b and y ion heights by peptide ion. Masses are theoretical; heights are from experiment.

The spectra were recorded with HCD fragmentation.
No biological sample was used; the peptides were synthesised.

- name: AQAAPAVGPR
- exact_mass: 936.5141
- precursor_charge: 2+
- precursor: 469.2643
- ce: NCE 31
[738.426] 100.0 (y8) / [596.352] 81.9 (y6) / [200.103] 70.6 (b2) / [271.140] 49.1 (b3) / [667.389] 33.7 (y7)
[175.119] 27.7 (y1) / [298.679] 12.4 (y6++) / [329.193] 7.0 (y3) / [342.177] 6.1 (b4) / [499.299] 3.8 (y5)
[439.230] 1.9 (b5) / [763.410] 0.6 (b9) / [334.198] 0.4 (y7++) / [866.484] 0.1 (y9)

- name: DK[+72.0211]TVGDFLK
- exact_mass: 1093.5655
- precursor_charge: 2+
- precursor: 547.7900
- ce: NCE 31
[779.430] 100.0 (y7) / [579.314] 46.8 (y5) / [316.150] 40.8 (b2) / [147.113] 33.0 (y1) / [417.198] 26.4 (b3)
[678.382] 24.1 (y6) / [407.265] 22.2 (y3) / [260.197] 17.7 (y2) / [490.277] 10.9 (y8++) / [522.292] 5.6 (y4)
[688.315] 4.4 (b6) / [418.195] 3.9 (b7++) / [290.160] 0.8 (y5++) / [948.467] 0.6 (b8) / [835.383] 0.6 (b7)

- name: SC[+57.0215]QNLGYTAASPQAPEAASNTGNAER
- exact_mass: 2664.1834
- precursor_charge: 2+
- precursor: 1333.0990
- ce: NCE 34
[1512.704] 100.0 (y15) / [1216.555] 88.8 (y12) / [1599.736] 39.3 (y16) / [1670.773] 24.3 (y17) / [1287.592] 22.2 (y13)
[490.171] 21.0 (b4) / [603.255] 19.0 (b5) / [990.460] 17.6 (y10) / [848.386] 16.3 (y8) / [175.119] 15.9 (y1)
[546.263] 15.8 (y5) / [248.070] 14.7 (b2) / [647.311] 14.3 (y6) / [919.423] 14.1 (y9) / [1842.858] 13.5 (y19)
[1741.810] 13.2 (y18) / [761.354] 11.3 (y7)

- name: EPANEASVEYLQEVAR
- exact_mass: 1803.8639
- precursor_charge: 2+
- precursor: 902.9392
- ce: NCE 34
[1193.616] 100.0 (y10) / [1007.516] 73.0 (y8) / [1264.653] 66.9 (y11) / [878.473] 46.5 (y7) / [1106.584] 44.8 (y9)
[175.119] 31.2 (y1) / [602.326] 24.3 (y5) / [1393.696] 20.5 (y12) / [715.410] 19.0 (y6) / [1507.739] 15.5 (y13)
[1578.776] 14.1 (y14) / [345.224] 13.2 (y3) / [474.267] 11.8 (y4) / [412.183] 9.8 (b4) / [246.156] 9.5 (y2)
[612.262] 4.5 (b6) / [699.294] 3.3 (b7) / [227.103] 3.2 (b2) / [541.225] 3.1 (b5)

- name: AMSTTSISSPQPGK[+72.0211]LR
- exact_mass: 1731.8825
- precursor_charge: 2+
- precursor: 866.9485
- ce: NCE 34
[1041.569] 100.0 (y9) / [867.505] 64.9 (y7) / [1241.685] 34.6 (y11) / [954.537] 34.3 (y8) / [642.393] 34.2 (y5)
[1154.653] 23.6 (y10) / [1342.733] 15.5 (y12) / [391.165] 15.3 (b4) / [203.085] 8.2 (b2) / [175.119] 6.9 (y1)
[288.203] 5.1 (y2) / [1530.812] 4.6 (y14) / [1443.780] 4.1 (y13) / [290.117] 3.3 (b3) / [770.452] 2.5 (y6)
[545.341] 1.9 (y4) / [492.212] 1.4 (b5) / [579.244] 0.9 (b6) / [488.319] 0.8 (y3) / [692.328] 0.7 (b7)

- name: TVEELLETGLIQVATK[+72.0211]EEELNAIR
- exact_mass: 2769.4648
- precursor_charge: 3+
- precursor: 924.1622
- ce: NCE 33
[973.495] 100.0 (y8) / [1274.659] 78.8 (y10) / [1345.696] 77.7 (y11) / [175.119] 70.5 (y1) / [814.419] 66.9 (b7)
[844.452] 64.2 (y7) / [359.240] 47.1 (y3) / [288.203] 45.2 (y2) / [201.123] 44.9 (b2) / [330.166] 43.4 (b3)
[1444.764] 38.4 (y12) / [1173.611] 35.4 (y9) / [473.283] 34.9 (y4) / [459.209] 34.0 (b4) / [715.410] 33.7 (y6)
[586.367] 31.9 (y5) / [572.293] 25.6 (b5) / [1085.573] 25.6 (b10) / [1572.823] 16.9 (y13) / [972.488] 14.2 (b9)
[1028.538] 12.8 (b18++) / [587.309] 8.6 (y9++) / [915.467] 8.2 (b8) / [685.377] 7.5 (b6) / [1198.656] 6.4 (b11)
[487.251] 5.5 (y8++) / [673.352] 4.6 (y11++)

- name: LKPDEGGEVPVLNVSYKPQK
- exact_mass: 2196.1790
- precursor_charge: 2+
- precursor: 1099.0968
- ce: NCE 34
[1272.731] 100.0 (y11) / [372.224] 63.5 (y3) / [750.414] 21.3 (y6) / [978.507] 17.8 (y18++) / [500.319] 15.1 (y4)
[1371.799] 13.5 (y12) / [1614.885] 11.5 (y15) / [925.463] 10.9 (b9) / [1076.610] 9.6 (y9) / [963.526] 9.2 (y8)
[275.171] 8.2 (y2) / [826.394] 8.2 (b8) / [849.483] 8.0 (y7) / [1500.842] 4.8 (y13) / [242.186] 4.8 (b2)
[147.113] 3.4 (y1)